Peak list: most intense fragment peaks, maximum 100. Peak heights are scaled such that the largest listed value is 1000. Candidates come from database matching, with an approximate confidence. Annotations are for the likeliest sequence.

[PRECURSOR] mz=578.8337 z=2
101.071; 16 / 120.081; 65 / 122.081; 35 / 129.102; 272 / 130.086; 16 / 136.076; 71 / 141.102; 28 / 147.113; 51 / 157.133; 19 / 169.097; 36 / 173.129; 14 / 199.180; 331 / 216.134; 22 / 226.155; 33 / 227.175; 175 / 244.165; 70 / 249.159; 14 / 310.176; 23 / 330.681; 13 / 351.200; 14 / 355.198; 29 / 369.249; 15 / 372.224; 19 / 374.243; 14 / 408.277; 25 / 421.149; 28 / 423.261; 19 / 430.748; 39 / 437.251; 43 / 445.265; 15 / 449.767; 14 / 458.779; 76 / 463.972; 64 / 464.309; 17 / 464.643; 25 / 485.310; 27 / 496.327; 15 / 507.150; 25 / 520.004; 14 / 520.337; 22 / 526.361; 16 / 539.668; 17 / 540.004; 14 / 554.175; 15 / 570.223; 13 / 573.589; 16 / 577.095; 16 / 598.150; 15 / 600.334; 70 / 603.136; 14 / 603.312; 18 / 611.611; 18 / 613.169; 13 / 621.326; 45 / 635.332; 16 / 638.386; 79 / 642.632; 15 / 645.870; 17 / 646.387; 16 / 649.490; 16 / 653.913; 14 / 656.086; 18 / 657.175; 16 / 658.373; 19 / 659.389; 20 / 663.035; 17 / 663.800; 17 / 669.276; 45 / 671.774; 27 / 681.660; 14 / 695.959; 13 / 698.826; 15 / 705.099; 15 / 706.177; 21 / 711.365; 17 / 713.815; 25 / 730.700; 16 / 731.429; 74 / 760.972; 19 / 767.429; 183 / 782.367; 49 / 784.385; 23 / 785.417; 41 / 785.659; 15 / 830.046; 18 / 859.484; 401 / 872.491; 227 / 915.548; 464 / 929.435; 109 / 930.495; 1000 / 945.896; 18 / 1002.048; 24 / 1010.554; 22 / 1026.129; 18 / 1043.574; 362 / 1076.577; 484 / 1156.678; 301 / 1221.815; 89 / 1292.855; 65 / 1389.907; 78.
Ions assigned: 129.102 = y1-H2O, 130.086 = y1-NH3, 136.076 = immonium Y, 147.113 = y1, 199.180 = a2, 227.175 = b2, 310.176 = y2, 372.224 = b3-H2O, 423.261 = y3, 638.386 = y5, 767.429 = y6, 930.495 = y7, 1010.554 = b8, 1043.574 = y8
Ranking:
1. LLYESKLYK 99%
Modified residues: none
Intensity explained: 39%
Cleavages seen: 7 of 8
Source protein: Casein kinase I isoform alpha (CSNK1A1, P48729)
Position in protein: 57-65
Species: Homo sapiens
Measured neutral mass: 1155.653 Da

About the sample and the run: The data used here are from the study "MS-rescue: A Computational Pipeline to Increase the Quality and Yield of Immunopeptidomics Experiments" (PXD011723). The sample was sourced from Homo sapiens. Detergent lysis, W6/32 anti-HLA class I immunoprecipitation, acid elution, reversed-phase prefractionation pooled into two fractions (odd/even), nano-UPLC-MS/MS on Orbitrap Fusion Lumos, unspecific cleavage, label-free. Sample conditions: strain: Jurkat; material: cells; health: T-cell acute lymphoblastic leukemia; treatment: lysis with Triton X-100; dose: 0.113% (w/v); detergent concentration: high relative to critical micelle concentration; extract: HLA class I immunoprecipitation (W6/32); fraction: pooled even fractions. The peptides under study were measured in the absence of a protease digestion step. The instrument in this experiment was Orbitrap Fusion Lumos.